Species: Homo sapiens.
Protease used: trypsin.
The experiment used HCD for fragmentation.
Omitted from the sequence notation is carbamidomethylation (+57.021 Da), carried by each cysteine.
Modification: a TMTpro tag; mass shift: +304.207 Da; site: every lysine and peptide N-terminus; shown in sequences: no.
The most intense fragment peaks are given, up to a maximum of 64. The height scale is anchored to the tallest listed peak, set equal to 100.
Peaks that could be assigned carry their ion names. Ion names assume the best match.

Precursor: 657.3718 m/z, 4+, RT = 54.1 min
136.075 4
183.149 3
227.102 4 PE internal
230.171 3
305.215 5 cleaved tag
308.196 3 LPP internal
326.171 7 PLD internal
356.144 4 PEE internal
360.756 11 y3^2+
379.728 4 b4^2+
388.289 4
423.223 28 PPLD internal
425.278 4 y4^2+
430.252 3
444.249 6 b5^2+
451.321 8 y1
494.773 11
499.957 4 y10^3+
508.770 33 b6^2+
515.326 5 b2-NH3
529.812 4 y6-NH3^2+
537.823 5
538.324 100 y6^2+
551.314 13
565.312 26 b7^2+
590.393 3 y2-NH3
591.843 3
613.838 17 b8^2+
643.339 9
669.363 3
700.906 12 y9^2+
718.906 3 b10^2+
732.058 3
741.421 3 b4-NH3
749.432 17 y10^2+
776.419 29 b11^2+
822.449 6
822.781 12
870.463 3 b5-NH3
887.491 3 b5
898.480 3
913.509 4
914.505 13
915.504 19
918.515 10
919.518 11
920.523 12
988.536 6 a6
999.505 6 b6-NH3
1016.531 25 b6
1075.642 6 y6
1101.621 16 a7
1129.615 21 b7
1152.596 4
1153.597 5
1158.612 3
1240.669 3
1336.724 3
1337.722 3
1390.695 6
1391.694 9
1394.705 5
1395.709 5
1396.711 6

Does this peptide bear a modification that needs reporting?
No, nothing to report.

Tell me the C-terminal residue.
Lysine (K).

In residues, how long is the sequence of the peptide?
17 residues long.

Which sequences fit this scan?
RAPEEELPPLDPEEIRK
Conf.: 0.99